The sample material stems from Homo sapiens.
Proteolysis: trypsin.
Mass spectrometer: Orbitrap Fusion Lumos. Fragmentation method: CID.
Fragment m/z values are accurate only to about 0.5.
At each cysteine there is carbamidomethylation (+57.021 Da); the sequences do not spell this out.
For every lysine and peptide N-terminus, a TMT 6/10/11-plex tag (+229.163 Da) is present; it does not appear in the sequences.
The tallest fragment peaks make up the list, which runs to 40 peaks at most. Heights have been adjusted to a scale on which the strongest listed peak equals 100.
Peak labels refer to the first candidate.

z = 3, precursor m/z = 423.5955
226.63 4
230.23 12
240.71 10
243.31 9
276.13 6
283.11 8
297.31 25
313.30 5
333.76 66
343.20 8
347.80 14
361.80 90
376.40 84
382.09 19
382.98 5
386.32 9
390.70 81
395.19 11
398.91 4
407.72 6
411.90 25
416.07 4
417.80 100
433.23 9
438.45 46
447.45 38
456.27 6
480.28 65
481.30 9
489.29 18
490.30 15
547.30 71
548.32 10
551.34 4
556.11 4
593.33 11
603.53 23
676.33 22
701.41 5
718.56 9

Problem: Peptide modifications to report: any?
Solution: None.

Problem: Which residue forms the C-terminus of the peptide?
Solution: Lysine, symbol K.

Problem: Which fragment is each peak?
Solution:
y1: 376.40
y2: 490.30
y3: 547.30
y4: 676.33
y5++: 395.19
b1: 343.20
b2: 480.28
b2++: 240.71
b3: 593.33
b3++: 297.31
b4++: 361.80
b5++: 390.70
b6++: 447.45
y5-H2O++: 386.32
b6-H2O++: 438.45
precursor-H2O+++: 417.80
b2 M+1: 481.30
y3 M+1: 548.32

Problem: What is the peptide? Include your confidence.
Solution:
- LHLEGNK (prob. 0.99)